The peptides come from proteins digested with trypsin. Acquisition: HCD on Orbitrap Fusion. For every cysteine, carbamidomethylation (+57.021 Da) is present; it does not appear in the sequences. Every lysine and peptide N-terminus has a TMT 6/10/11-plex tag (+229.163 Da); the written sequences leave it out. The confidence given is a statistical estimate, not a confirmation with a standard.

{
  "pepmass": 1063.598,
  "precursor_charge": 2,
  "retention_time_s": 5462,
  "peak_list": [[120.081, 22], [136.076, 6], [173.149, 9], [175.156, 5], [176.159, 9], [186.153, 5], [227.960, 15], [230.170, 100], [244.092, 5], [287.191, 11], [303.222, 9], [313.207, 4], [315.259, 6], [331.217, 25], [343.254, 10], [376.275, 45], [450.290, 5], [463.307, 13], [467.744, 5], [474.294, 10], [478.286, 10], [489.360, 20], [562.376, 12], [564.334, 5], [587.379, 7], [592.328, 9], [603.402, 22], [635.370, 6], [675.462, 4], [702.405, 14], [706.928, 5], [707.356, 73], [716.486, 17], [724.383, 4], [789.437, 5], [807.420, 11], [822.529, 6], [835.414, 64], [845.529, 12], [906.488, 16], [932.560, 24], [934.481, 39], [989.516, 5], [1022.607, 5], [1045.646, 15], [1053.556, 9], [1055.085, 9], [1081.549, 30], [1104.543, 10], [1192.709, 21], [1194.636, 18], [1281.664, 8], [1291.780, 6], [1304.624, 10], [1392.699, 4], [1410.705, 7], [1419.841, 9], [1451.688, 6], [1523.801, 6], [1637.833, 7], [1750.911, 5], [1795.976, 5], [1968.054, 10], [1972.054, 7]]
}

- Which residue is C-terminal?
  It is lysine (K).

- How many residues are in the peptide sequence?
  Residues: 14.

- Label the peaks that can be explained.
  y1: 376.275
y2: 489.360
y3: 603.402
y4: 716.486
y5: 845.529
y6: 932.560
y7: 1045.646
y8: 1192.709
y9: 1291.780
y10: 1419.841
y13: 1795.976
b1: 331.217
b2: 478.286
b3: 592.328
b4: 707.356
b5: 835.414
b6: 934.481
b7: 1081.549
b8: 1194.636
b9: 1281.664
b10: 1410.705
b11: 1523.801
b12: 1637.833
b13: 1750.911
b10-H2O: 1392.699
a1: 303.222
a2: 450.290
a3: 564.334
a5: 807.420
a6: 906.488
a7: 1053.556
parent-NH3++: 1055.085
internal DQ: 244.092
Imm-F: 120.081
tag ion: 230.170

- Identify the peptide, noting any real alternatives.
  TFNDQVFLSELNLK (99%)

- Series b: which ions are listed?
  b1, b2, b3, b4, b5, b6, b7, b8, b9, b10, b11, b12 and b13.

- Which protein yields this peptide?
  leucine--tRNA ligase (LeuRS, Q8MRF8), residues 792 to 805; it is shared, with other genes numbering 1.

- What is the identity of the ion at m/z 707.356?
  mz=707.356; ion=b4; description=the first 4 residues (TFND), charge 1+